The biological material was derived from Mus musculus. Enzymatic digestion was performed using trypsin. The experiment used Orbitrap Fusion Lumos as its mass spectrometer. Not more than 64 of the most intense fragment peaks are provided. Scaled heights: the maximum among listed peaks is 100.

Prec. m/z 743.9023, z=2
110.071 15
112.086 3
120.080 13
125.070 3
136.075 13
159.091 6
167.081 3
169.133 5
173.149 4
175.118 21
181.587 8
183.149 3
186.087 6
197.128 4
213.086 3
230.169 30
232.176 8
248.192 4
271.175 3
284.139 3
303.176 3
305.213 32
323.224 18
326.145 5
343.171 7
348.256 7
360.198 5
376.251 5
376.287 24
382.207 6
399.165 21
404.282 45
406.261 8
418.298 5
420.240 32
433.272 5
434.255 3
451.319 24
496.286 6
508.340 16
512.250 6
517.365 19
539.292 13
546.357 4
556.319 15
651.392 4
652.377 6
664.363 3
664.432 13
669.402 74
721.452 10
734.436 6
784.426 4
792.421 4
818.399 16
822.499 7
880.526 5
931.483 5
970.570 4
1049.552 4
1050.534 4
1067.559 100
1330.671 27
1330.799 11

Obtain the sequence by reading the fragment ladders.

Precursor neutral mass is 1485.790 Da (m/z 743.9023, charge state 2+).

y series, read from the C-terminus, beginning at water plus a proton (19.018):
y1 175.118: +156.100 = R
y2 303.176: +128.058 = Q
y3 360.198: +57.022 = G
y5 556.319: +196.121 = a gap (could be P + V, in either order)
y6 669.402: +113.083 = L/I
y7 784.426: +115.024 = D
y9 1067.559: +283.133 = a gap (could be P + W, in either order)
Step from the final y ion to the whole peptide (MH+): 419.24 = D with the terminal +304.21

b ladder (N-terminus first), start = proton (1.007):
b1 420.240: +419.233 = D with the terminal +304.21
b 818.399: +398.159 = an unassigned stretch
b 931.483: +113.084 = L/I

Result: (tmtpro)-D[283.133]DL[196.121]GQR, incomplete where a mass is shown. L = Leu or Ile.

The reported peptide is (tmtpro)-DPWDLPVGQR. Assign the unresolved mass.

283.133 = PW (calculated 283.132)
196.121 = PV (calculated 196.121)
Its calculated mass is 1485.790 Da, and the precursor gives 1485.790.

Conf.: secure, 99%
Fragment ions: y9 (1067.559), y6 (669.402), b1 (420.240), whole tag (305.213), internal PWD (399.165), y1 (175.118), b4 (818.399), y5 (556.319), y5-NH3 (539.292), y3-NH3 (343.171), internal PVGQ (382.207), internal PWDL (512.250), y6-NH3 (652.377), Imm-W (159.091), b5 (931.483), y3 (360.198), y9-NH3 (1050.534), y9-H2O (1049.552), y7 (784.426), y2 (303.176), Imm-R-NH3 (112.086)